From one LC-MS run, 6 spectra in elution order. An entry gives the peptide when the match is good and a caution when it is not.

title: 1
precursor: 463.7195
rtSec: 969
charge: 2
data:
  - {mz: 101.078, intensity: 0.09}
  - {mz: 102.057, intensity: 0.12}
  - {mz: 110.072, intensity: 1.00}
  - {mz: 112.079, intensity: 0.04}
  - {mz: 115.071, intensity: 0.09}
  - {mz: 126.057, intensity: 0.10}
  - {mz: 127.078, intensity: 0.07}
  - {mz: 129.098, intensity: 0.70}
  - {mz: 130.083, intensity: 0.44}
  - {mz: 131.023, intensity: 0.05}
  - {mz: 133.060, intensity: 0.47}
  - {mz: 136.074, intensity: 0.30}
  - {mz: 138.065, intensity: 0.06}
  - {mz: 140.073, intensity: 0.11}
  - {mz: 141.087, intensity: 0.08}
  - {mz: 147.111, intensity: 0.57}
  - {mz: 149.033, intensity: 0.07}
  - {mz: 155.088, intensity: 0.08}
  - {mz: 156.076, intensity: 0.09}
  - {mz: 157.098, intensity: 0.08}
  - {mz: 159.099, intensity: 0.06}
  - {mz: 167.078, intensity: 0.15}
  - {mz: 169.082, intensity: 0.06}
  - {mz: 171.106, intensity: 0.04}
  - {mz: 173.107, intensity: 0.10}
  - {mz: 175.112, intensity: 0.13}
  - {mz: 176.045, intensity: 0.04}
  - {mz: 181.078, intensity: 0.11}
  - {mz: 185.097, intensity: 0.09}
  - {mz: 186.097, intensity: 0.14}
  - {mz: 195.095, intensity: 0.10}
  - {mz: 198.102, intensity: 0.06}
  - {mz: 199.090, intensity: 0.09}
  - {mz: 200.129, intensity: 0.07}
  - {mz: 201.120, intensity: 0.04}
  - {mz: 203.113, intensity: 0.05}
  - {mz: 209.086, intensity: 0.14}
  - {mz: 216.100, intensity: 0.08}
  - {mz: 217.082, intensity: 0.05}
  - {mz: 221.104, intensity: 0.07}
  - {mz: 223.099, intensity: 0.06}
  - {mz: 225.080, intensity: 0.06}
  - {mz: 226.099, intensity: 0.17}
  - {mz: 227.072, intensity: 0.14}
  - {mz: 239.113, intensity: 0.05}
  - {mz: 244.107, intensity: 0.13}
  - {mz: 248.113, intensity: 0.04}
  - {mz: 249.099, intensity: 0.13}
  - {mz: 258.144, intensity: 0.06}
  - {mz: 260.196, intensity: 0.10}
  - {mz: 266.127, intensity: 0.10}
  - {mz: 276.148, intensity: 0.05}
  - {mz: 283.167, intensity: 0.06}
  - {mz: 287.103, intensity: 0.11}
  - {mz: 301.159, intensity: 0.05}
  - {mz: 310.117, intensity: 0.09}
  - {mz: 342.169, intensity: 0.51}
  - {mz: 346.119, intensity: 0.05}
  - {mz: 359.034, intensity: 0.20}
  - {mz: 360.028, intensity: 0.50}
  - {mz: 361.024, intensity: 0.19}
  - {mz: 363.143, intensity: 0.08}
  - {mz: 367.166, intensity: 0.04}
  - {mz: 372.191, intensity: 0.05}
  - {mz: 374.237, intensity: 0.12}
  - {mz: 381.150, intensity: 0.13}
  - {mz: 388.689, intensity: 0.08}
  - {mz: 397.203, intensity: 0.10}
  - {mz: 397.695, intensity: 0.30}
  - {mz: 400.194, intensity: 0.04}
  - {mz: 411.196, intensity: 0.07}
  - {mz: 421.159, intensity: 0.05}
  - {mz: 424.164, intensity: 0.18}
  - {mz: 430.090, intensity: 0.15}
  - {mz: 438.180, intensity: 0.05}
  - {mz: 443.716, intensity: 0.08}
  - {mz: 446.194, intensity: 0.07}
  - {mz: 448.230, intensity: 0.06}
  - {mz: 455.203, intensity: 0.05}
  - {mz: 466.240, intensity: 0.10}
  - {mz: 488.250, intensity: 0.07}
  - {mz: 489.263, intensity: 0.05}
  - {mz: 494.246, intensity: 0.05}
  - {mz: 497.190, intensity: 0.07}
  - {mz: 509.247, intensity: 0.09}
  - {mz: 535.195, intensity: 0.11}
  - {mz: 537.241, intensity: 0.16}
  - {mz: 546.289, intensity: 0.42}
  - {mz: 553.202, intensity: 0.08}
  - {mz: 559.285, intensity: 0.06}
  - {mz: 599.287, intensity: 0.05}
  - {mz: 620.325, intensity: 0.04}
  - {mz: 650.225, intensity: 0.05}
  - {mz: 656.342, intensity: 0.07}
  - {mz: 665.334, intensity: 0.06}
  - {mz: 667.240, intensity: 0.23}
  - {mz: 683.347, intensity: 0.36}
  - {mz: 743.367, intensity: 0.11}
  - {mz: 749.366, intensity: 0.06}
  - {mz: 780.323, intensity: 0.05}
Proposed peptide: DQHGDNLK
Chance of being right: 0.99
Annotated peaks:
110.07: immonium H
147.11: y1
546.29: y5
683.35: y6
397.70: y7-NH3++
667.24: b6
381.15: b3
374.24: y3
535.20: b5-H2O
397.20: y7-H2O++
260.20: y2
363.14: b3-H2O
553.20: b5
216.10: a2
665.33: y6-H2O
780.32: b7
455.20: precursor-NH3++
438.18: b4
489.26: y4
650.23: b6-NH3

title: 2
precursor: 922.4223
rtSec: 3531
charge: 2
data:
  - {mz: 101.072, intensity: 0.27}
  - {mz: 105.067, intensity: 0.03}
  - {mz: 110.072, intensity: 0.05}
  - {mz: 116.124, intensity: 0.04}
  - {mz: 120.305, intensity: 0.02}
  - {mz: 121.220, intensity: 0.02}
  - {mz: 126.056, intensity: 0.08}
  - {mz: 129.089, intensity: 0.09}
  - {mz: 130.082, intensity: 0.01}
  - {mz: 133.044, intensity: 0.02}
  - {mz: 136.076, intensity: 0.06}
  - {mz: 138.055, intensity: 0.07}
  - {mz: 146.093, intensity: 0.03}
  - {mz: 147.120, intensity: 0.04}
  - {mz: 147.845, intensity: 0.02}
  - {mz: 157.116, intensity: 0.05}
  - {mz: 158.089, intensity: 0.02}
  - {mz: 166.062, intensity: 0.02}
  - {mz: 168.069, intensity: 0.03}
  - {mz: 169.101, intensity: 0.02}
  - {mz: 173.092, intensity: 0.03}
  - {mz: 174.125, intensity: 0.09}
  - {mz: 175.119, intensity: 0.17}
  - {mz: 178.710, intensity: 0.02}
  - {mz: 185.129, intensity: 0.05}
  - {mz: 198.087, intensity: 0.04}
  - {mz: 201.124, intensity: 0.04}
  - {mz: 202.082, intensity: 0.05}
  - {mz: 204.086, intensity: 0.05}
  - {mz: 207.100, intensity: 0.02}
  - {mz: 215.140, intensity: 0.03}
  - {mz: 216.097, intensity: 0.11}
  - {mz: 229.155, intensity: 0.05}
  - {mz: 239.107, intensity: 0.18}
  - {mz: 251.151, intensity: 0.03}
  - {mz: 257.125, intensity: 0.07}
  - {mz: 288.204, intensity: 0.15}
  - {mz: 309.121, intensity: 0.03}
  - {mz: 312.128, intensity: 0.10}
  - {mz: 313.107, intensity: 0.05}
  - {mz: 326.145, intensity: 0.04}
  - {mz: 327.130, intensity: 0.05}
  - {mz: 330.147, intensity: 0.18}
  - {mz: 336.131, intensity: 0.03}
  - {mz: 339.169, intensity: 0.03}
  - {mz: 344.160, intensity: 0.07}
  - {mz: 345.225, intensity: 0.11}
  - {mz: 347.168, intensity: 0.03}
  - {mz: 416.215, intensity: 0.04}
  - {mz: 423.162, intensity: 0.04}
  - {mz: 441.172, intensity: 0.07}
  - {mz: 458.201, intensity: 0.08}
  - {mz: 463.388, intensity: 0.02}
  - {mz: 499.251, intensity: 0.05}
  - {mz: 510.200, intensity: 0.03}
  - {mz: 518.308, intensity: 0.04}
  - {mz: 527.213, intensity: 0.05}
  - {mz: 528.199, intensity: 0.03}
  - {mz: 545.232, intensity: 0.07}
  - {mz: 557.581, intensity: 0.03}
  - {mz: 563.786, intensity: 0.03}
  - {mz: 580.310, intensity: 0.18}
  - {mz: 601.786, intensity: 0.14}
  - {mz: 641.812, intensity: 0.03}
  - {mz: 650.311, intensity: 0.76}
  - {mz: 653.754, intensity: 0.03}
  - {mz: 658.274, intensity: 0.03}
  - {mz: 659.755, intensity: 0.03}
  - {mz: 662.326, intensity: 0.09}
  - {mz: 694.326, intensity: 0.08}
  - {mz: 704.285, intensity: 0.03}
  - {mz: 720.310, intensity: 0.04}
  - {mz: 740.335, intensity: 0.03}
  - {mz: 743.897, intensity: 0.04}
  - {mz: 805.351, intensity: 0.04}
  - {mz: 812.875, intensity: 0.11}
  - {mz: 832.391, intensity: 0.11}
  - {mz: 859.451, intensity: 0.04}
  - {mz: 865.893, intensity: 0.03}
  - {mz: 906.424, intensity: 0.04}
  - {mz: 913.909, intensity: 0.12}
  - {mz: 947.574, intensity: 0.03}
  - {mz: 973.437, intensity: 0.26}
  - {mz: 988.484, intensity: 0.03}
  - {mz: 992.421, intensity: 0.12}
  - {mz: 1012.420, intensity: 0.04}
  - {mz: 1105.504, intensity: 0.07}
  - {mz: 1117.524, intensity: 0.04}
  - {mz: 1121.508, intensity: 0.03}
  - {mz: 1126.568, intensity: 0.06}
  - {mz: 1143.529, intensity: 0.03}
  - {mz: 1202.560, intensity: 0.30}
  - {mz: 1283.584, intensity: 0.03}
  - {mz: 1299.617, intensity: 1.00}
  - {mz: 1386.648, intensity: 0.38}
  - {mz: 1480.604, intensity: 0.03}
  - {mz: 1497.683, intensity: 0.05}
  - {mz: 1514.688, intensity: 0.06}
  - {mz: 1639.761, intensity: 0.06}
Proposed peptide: NSQQSPPLC[Carbamidomethyl]HDYELR
Chance of being right: 0.99
Annotated peaks:
1299.62: y10
650.31: y10++
1386.65: y11
1202.56: y9
101.07: immonium Q
580.31: y4
175.12: y1
288.20: y2
601.79: y9++
992.42: y7
913.91: precursor-NH3++
812.88: y13-H2O++
216.10: int(SQ)
832.39: y6
312.13: b3-H2O
458.20: b4
257.13: int(QQ)
441.17: b4-NH3
1105.50: y8
545.23: b5
136.08: immonium Y
1514.69: y12
110.07: immonium H
202.08: b2
1497.68: y12-NH3
198.09: int(SQ-H2O)
720.31: int(PPLC[Carbamidomethyl]HD)
528.20: b5-NH3
133.04: immonium C(cam)

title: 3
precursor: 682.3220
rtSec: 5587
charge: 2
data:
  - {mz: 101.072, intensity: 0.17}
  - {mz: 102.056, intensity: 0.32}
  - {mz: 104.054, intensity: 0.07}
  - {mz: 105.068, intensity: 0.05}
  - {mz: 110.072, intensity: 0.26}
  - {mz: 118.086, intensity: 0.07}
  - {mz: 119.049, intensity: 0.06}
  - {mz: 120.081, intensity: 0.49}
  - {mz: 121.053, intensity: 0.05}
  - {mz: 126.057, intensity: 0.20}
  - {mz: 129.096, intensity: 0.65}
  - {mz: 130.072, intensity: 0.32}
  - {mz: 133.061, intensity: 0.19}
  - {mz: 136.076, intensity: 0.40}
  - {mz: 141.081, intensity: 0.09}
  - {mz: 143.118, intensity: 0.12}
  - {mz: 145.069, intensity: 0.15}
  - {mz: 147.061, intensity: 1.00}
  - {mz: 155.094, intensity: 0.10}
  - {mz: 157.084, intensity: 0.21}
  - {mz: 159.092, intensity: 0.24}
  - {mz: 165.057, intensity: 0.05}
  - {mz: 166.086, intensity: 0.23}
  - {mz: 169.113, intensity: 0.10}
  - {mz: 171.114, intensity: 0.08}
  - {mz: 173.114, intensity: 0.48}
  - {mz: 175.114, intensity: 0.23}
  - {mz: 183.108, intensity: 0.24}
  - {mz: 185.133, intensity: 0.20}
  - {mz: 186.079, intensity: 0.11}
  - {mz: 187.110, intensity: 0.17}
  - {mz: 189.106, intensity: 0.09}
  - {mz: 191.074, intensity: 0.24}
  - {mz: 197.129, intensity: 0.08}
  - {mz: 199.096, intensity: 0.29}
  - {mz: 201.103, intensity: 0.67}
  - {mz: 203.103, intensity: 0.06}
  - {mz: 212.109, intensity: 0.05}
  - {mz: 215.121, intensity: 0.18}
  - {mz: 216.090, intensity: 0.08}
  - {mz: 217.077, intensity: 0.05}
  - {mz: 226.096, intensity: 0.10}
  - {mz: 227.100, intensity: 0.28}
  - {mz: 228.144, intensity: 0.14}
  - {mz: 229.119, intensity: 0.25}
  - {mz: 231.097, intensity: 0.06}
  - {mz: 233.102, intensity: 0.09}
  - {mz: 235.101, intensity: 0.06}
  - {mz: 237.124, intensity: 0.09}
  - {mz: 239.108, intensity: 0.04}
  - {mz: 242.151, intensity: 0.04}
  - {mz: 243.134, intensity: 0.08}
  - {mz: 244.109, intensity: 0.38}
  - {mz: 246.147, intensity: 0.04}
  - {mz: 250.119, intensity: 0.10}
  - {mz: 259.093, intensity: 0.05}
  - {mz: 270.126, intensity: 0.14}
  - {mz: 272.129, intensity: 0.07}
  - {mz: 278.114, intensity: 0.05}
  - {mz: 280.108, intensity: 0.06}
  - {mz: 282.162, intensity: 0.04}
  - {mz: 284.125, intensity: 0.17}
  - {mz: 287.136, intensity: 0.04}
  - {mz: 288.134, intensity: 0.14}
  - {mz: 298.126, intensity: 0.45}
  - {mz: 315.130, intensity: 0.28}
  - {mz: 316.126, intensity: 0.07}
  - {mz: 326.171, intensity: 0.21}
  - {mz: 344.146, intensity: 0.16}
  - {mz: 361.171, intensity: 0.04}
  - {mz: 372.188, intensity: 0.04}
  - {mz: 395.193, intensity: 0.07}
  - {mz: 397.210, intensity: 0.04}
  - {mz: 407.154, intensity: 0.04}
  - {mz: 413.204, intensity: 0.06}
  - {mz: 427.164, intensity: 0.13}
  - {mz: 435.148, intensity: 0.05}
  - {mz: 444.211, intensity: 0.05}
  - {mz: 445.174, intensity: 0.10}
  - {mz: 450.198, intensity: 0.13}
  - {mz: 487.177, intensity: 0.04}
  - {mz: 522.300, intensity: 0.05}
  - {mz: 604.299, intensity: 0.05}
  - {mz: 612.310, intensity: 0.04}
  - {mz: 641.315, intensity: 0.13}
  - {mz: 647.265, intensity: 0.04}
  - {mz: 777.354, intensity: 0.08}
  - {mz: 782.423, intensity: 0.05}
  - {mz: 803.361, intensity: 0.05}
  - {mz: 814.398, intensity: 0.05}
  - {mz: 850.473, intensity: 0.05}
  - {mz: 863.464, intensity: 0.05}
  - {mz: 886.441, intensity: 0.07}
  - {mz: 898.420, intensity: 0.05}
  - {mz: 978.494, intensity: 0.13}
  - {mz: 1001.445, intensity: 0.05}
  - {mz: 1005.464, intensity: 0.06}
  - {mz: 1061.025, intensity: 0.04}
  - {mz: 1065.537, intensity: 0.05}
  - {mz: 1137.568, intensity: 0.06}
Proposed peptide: AENYPEVSIDQV
Chance of being right: 0.75
Annotated peaks:
136.08: immonium Y
102.06: immonium E
315.13: b3
229.12: y2-NH3
101.07: immonium Q
344.15: y3-NH3
118.09: y1
886.44: y8
803.36: b7
287.14: a3
246.15: y2
361.17: y3

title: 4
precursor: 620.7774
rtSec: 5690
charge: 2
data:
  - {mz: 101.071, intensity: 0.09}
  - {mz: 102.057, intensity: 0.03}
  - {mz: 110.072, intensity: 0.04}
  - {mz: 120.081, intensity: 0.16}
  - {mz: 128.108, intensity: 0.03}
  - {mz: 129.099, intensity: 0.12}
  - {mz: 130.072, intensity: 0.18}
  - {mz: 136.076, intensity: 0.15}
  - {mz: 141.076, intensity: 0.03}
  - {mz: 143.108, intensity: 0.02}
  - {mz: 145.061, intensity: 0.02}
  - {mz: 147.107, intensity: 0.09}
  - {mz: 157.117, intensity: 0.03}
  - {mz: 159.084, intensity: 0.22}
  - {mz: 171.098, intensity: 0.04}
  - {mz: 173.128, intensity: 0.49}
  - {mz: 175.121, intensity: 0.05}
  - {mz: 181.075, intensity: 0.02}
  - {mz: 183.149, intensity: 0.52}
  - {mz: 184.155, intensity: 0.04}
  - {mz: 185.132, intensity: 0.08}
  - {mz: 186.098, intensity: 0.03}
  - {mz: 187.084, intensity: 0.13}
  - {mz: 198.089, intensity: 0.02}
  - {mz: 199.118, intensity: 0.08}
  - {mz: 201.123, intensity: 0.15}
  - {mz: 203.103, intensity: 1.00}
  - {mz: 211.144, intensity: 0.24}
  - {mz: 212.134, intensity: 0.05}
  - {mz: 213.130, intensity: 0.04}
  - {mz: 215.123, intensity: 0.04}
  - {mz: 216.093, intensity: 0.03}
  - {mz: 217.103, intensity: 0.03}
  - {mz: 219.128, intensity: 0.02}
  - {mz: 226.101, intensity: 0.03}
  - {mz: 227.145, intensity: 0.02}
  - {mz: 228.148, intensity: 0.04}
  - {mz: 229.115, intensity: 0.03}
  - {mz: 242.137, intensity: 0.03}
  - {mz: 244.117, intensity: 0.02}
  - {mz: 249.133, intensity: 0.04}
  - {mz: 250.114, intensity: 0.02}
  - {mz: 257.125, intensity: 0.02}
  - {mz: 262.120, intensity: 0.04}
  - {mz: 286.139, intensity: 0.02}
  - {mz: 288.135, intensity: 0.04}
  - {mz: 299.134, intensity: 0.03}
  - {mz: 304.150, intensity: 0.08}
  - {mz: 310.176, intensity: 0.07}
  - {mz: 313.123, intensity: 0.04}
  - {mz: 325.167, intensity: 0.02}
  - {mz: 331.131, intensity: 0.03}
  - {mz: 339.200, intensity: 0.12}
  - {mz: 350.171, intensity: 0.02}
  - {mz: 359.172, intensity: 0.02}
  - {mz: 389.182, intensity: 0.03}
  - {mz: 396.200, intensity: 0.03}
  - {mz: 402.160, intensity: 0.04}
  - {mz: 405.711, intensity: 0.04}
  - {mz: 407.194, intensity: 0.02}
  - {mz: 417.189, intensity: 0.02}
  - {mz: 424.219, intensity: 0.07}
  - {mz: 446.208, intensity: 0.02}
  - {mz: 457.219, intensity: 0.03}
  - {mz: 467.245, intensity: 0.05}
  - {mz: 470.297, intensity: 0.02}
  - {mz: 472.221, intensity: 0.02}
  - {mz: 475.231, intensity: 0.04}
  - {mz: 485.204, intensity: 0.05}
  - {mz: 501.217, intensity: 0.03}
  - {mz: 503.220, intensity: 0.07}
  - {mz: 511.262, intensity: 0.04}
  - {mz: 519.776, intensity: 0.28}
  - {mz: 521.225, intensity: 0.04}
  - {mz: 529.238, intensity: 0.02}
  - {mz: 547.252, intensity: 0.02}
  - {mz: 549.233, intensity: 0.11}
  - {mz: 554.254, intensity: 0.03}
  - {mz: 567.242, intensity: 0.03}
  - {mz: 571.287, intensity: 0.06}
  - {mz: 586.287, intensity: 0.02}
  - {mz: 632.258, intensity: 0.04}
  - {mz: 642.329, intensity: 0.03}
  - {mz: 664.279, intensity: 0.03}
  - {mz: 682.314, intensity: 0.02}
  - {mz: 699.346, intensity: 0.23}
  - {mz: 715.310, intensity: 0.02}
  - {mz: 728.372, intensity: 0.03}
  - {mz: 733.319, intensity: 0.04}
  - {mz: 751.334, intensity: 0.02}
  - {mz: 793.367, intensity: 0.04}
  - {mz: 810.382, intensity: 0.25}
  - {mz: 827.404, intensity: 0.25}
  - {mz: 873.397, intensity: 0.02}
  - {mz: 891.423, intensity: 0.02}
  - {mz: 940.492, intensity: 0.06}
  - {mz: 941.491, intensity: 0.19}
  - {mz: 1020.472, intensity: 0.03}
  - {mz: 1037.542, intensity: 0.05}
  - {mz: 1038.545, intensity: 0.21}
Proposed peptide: DASGATFTWTPS
Chance of being right: 0.99
Annotated peaks:
203.10: y2
120.08: immonium F
304.15: y3
503.22: b6
485.20: b6-H2O
733.32: b8-H2O
402.16: b5
632.26: b7-H2O
331.13: b4
472.22: y4-H2O
286.14: y3-H2O
751.33: b8

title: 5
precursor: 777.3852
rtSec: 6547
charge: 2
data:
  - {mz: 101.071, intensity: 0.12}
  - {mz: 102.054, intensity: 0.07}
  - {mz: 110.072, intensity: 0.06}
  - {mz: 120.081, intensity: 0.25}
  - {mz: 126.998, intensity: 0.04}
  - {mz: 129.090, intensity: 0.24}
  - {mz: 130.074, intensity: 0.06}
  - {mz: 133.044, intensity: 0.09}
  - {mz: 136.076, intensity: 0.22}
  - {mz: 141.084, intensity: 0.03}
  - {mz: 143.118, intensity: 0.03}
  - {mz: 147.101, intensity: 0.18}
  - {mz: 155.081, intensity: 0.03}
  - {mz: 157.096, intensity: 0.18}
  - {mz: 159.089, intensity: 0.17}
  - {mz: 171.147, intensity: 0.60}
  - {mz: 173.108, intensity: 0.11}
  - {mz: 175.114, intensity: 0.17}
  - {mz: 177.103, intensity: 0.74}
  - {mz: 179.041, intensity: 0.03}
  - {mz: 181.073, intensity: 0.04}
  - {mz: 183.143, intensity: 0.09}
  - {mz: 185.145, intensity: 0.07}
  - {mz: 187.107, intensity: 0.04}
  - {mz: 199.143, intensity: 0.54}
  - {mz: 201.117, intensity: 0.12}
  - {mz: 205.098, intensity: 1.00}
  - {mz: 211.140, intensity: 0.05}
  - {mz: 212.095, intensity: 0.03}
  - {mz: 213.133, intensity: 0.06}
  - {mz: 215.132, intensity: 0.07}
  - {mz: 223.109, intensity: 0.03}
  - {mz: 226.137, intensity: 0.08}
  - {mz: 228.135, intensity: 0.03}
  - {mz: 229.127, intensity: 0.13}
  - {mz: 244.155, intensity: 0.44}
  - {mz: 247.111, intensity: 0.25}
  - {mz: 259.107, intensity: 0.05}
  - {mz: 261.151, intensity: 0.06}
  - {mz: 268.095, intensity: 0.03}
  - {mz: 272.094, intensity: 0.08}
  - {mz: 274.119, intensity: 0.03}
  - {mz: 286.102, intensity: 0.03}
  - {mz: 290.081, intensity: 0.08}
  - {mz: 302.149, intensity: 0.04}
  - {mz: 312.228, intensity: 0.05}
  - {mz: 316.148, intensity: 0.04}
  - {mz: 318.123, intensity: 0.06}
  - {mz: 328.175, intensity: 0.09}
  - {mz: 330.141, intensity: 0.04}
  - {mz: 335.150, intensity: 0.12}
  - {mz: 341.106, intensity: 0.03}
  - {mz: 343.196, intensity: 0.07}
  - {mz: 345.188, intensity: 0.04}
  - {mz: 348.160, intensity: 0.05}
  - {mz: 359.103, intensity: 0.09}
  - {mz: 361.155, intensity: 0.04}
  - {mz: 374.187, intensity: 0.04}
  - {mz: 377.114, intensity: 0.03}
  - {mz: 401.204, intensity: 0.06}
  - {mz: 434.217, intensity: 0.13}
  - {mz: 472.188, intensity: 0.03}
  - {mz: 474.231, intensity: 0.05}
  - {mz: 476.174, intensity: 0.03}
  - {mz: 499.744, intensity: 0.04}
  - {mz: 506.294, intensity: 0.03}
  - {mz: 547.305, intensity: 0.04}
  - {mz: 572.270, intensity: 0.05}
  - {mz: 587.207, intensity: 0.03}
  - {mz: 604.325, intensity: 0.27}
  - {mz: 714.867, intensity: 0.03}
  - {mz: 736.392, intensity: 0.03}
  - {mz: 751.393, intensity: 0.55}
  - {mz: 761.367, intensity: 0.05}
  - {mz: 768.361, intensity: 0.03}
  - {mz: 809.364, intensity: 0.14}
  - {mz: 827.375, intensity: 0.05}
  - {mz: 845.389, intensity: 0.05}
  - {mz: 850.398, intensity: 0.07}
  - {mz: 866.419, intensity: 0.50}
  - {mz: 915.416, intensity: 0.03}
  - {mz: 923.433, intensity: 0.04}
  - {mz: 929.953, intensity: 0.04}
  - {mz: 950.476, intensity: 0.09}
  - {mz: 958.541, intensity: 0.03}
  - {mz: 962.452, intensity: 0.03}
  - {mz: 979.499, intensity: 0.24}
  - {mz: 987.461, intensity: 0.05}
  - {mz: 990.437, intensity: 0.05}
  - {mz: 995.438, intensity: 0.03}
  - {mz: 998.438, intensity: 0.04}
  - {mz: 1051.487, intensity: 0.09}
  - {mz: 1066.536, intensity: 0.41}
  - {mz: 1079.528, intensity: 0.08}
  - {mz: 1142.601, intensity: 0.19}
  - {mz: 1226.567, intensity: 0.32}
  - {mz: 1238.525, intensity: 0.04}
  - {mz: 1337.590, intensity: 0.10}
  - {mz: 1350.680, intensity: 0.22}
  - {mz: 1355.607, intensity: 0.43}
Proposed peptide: VVEC[Carbamidomethyl]SLDFGLVC[Carbamidomethyl]R
Chance of being right: 0.90
Annotated peaks:
171.15: a2
751.39: y6
199.14: b2
866.42: y7
1355.61: y11
1066.54: y9
1226.57: y10
604.33: y5
120.08: immonium F
979.50: y8
434.22: y3
335.15: y2
1337.59: y11-H2O
133.04: immonium C(cam)
359.10: int(EC[Carbamidomethyl]S-H2O)
102.05: immonium E
318.12: y2-NH3
361.16: int(C[Carbamidomethyl]SL)
547.31: y4
377.11: int(EC[Carbamidomethyl]S)

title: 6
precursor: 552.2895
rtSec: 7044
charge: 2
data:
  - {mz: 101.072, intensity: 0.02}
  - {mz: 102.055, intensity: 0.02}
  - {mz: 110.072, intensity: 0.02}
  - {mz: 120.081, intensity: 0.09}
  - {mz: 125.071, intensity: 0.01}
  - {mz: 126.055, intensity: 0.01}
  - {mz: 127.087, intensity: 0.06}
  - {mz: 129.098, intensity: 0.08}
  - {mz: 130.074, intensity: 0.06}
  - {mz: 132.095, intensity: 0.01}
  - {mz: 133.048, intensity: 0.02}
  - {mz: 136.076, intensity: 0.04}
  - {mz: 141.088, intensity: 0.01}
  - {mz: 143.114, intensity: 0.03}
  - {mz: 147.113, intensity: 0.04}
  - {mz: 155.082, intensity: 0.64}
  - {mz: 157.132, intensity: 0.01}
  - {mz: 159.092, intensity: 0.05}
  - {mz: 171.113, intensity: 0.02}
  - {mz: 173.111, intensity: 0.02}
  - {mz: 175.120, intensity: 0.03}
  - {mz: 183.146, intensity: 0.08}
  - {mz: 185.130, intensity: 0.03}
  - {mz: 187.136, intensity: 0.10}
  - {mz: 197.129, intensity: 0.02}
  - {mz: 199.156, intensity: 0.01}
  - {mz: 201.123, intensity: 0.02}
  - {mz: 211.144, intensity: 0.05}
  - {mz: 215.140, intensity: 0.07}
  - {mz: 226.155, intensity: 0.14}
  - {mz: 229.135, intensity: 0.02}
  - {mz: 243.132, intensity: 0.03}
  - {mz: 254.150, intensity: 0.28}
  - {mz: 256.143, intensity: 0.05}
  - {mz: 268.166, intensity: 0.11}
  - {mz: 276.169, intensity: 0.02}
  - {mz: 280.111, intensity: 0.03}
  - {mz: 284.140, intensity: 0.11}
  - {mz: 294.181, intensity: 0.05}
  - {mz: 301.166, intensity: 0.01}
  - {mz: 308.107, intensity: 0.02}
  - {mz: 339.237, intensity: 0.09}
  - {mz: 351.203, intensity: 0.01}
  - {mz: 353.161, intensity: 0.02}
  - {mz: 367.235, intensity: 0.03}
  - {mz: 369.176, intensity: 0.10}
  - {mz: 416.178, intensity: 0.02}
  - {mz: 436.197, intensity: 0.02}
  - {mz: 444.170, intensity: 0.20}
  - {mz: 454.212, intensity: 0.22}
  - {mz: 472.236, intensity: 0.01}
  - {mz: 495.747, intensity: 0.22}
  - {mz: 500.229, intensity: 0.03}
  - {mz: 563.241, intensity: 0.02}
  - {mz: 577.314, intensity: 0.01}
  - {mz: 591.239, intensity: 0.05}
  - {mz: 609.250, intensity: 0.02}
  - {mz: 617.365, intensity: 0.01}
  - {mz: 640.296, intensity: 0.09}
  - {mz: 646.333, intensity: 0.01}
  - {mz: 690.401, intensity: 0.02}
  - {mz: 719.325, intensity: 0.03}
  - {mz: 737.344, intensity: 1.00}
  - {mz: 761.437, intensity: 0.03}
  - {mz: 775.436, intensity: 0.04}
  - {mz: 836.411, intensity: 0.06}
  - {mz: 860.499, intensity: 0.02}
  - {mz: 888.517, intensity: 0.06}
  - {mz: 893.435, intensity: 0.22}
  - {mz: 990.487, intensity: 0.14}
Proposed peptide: IPGVPWC[Carbamidomethyl]FK
Chance of being right: 0.99
Annotated peaks:
737.34: y5
155.08: int(PG)
254.15: int(PGV)
495.75: y8++
893.44: y7
454.21: y3
444.17: int(PWC[Carbamidomethyl])
990.49: y8
284.14: int(PW)
268.17: b3
369.18: y5++
640.30: y4
339.24: a4
120.08: immonium F
836.41: y6
127.09: int(PG-CO)
211.14: b2
591.24: int(PWC[Carbamidomethyl]F)
159.09: immonium W
294.18: y2
256.14: int(PW-CO)
147.11: y1
367.24: b4
280.11: int(C[Carbamidomethyl]F-CO)
276.17: y2-H2O
308.11: int(C[Carbamidomethyl]F)
197.13: int(VP)
351.20: int(PGVP)

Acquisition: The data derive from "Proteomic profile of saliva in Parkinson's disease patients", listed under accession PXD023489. Organism of origin: Homo sapiens. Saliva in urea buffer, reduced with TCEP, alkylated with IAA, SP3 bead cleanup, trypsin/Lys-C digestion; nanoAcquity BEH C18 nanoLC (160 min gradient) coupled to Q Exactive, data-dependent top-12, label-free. Sample conditions: material: saliva. Protease for the digest: trypsin. MS/MS acquired on Q Exactive.